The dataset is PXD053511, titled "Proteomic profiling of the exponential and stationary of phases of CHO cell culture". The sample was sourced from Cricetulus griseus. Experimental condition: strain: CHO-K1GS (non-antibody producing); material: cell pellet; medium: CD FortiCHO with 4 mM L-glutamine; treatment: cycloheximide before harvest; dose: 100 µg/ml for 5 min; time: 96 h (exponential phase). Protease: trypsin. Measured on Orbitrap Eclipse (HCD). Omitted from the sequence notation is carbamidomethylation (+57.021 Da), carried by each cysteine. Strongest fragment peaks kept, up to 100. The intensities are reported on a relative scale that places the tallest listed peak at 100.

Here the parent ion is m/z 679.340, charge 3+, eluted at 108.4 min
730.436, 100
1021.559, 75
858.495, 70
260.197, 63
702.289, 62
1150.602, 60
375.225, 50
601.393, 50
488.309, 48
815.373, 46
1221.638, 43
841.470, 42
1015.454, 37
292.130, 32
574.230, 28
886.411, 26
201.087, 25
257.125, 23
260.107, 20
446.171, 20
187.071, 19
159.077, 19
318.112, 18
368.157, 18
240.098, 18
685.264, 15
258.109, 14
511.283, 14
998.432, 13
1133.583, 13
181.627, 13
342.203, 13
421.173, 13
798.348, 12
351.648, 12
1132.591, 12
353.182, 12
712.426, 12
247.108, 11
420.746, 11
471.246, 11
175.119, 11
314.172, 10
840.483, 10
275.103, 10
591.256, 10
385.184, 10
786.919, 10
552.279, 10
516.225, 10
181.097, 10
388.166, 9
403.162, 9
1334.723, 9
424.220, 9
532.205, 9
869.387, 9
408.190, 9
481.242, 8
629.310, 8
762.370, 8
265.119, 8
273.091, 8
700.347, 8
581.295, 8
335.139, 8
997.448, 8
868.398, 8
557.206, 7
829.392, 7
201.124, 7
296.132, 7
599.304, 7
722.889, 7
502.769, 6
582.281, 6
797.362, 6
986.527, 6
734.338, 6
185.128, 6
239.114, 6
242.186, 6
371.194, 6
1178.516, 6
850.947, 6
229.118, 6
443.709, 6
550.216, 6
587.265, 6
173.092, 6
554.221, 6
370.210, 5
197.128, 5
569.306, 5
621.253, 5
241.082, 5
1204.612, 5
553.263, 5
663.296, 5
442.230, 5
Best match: DAMQQQLAEYQELLDIK
Probability: 0.99
Alternatives: none close
Modifications: none | Molecular formula: C88H142N22O31S | Calculated mass: 2034.9932 Da | Cleavages seen: 14 of 16 | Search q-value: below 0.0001
Fragment ions:
260.197 y2
375.225 y3
488.309 y4
601.393 y5
730.436 y6
858.495 y7
1021.559 y8
511.283 y8++
1150.602 y9
1221.638 y10
1334.723 y11
187.071 b2
318.112 b3
446.171 b4
574.230 b5
702.289 b6
815.373 b7
886.411 b8
1015.454 b9
1178.516 b10
242.186 y2-H2O
712.426 y6-H2O
840.483 y7-H2O
841.470 y7-NH3
420.746 y7-H2O++
502.769 y8-NH3++
1132.591 y9-H2O
1133.583 y9-NH3
1204.612 y10-NH3
722.889 y12-H2O++
786.919 y13-H2O++
850.947 y14-H2O++
557.206 b5-NH3
685.264 b6-NH3
797.362 b7-H2O
798.348 b7-NH3
868.398 b8-H2O
869.387 b8-NH3
997.448 b9-H2O
998.432 b9-NH3
159.077 a2
173.092 int(AE-CO)
185.128 int(LA)
201.087 int(AE)
201.124 int(LD-CO)
229.118 int(LD)
240.098 int(QE-H2O)
257.125 int(QQ)
258.109 int(QE)
260.107 int(MQ)
292.130 int(YQ)
314.172 int(LAE)
342.203 int(LLD)
353.182 int(QEL-H2O)
370.210 int(QQL)
371.194 int(QEL)
385.184 int(QQQ)
388.166 int(MQQ)
403.162 int(EYQ-H2O)
421.173 int(EYQ)
442.230 int(QLAE)
471.246 int(ELLD)
516.225 int(MQQQ)
550.216 int(EYQE)